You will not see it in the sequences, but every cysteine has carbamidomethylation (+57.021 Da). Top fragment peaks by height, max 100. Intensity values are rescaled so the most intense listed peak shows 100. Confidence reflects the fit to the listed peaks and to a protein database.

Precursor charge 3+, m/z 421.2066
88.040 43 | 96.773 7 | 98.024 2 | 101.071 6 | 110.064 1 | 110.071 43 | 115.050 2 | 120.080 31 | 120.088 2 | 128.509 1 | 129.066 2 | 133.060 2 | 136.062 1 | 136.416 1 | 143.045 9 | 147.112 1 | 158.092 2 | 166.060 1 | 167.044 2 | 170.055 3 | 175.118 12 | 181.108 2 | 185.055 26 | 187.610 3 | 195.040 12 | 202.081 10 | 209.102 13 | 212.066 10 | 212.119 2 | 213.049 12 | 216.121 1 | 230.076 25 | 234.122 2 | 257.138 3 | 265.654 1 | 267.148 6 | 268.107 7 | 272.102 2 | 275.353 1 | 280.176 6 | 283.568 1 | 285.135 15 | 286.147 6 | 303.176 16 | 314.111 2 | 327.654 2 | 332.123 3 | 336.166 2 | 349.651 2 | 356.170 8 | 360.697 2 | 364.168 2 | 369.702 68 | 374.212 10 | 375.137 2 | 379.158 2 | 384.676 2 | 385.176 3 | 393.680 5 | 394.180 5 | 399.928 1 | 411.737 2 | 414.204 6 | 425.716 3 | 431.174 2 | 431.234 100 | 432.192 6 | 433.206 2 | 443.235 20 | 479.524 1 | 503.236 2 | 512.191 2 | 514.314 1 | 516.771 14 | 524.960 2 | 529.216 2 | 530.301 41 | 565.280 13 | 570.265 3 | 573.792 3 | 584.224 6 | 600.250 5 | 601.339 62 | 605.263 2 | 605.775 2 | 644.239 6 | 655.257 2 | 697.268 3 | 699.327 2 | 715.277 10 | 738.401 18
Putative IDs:
- DNFFHAVGAQR | 0.99
Mods: none
Calculated monoisotopic mass: 1260.6000 Da
Explained intensity: 78%
Bond coverage: 10 of 10
Observed mass: 1260.598 Da
Fragment ions: a1 at 88.04 | imm. Q at 101.07 | imm. H at 110.07 | imm. F at 120.08 | internal-GA at 129.07 | y1-17 at 158.09 | y1 at 175.12 | internal-HA-28 at 181.11 | y3^2 at 187.61 | a2 at 202.08 | internal-HA at 209.10 | b2-18 at 212.07 | b2-17 at 213.05 | y4^2 at 216.12 | b2 at 230.08 | y5-17^2 at 257.14 | y5^2 at 265.65 | internal-FH at 285.14 | y2-17 at 286.15 | y2 at 303.18 | internal-FHA at 356.17 | y7^2 at 369.70 | y3 at 374.21 | y4-17 at 414.20 | y4 at 431.23 | y8^2 at 443.24 | internal-FFHA at 503.24 | y9^2 at 516.77 | y5 at 530.30 | y10-17^2 at 565.28 | y10^2 at 573.79 | y6 at 601.34 | b5-17 at 644.24 | b6-17 at 715.28 | y7 at 738.40

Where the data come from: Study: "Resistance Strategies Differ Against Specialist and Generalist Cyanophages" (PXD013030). Sample conditions: organism: Synechococcus; treatment: cyanophage infection. Enzyme: trypsin. These are HCD spectra acquired on Q Exactive.